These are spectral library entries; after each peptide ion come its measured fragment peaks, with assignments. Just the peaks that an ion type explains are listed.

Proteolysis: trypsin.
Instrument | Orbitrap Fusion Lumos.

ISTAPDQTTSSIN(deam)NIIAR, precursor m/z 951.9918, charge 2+
```text
1601.81   0.04 [y15]
1530.78   1.00 [y14]
1512.77   0.11 [y14-H2O]
1433.72   0.24 [y13]
1416.71   0.04 [y13-NH3]
1415.72   0.02 [y13-H2O]
1318.70   0.29 [y12]
1301.67   0.16 [y12-NH3]
1300.69   0.04 [y12-H2O]
1190.64   0.46 [y11]
1089.59   0.48 [y10]
1071.59   0.03 [y10-H2O]
988.54   0.37 [y9]
970.53   0.03 [y9-H2O]
901.51   0.20 [y8]
814.48   0.08 [y7]
701.39   0.14 [y6]
586.37   0.35 [y5]
569.34   0.02 [y5-NH3]
472.32   0.04 [y4]
442.19   0.04 [int. PDQT]
412.18   0.02 [int. APDQ]
359.24   0.07 [y3]
355.20   0.04 [b4-H2O]
341.15   0.14 [int. PDQ]
302.17   0.02 [b3]
284.16   0.21 [b3-H2O]
246.16   0.05 [y2]
244.09   0.02 [int. DQ]
230.11   0.05 [int. QT]
213.09   0.09 [int. PD]
212.10   0.02 [int. QT-H2O]
201.12   0.04 [b2]
185.09   0.04 [int. PD-CO]
183.11   0.03 [b2-H2O]
175.12   0.08 [y1]
173.13   0.02 [a2]
```
Confidence: 0.99

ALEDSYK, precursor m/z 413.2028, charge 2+
```text
754.36   0.14 [y6]
641.28   0.63 [y5]
623.27   0.28 [y5-H2O]
512.24   0.25 [y4]
494.23   0.02 [y4-H2O]
397.21   0.34 [y3]
358.16   0.02 [int. LED]
332.11   0.13 [int. EDS]
314.10   0.19 [int. EDS-H2O]
310.18   0.27 [y2]
292.17   0.04 [y2-H2O]
251.10   0.04 [int. SY]
245.08   0.09 [int. ED]
243.13   0.05 [int. LE]
227.07   0.04 [int. ED-H2O]
223.11   0.09 [int. SY-CO]
215.14   0.07 [int. LE-CO]
185.13   0.15 [b2]
157.13   1.00 [a2]
147.11   0.38 [y1]
136.08   0.41 [imm Y]
130.09   0.20 [y1-NH3]
129.10   0.40 [y1-H2O]
102.05   0.05 [imm E]
```
Confidence: 0.99